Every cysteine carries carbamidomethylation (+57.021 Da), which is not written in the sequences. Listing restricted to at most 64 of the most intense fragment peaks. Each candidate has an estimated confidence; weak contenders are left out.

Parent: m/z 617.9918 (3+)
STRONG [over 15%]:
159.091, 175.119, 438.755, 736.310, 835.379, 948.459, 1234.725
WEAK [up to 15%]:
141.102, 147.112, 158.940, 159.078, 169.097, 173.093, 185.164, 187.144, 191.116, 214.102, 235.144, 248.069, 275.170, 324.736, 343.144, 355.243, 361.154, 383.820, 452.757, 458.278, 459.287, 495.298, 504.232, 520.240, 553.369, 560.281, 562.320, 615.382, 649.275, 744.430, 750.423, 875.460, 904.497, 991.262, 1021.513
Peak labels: 159.09 (W immonium), 175.12 (y1), 452.76 (b7 2+), 458.28 (b4-H2O), 520.24 (y4), 649.28 (y5), 736.31 (y6), 835.38 (y7), 904.50 (b7), 948.46 (y8)
Peptide: HKPIEWILVSEESER (0.90)
Calculated monoisotopic mass: 1850.9527 Da
Error: +0.5 ppm
Intensity explained: 44%
Protein: COP9 signalosome complex subunit 6 (csn-6, Q95PZ0)
Residues: 167-181
Protein's organism: Caenorhabditis elegans
Observed mass: 1850.954 Da
Residues whose order the peaks leave open: H1-I7, E12-E14

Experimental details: The sample was taken from Caenorhabditis elegans. Conditions of this sample: material: whole worm lysate, RNA bait pulldown; time: gravid adult; medium: NGM plates with E. coli HB101. Digested with trypsin. The mass spectrometer was Q Exactive. Fragment peaks have been charge-reduced to 1+ wherever their charge could be determined.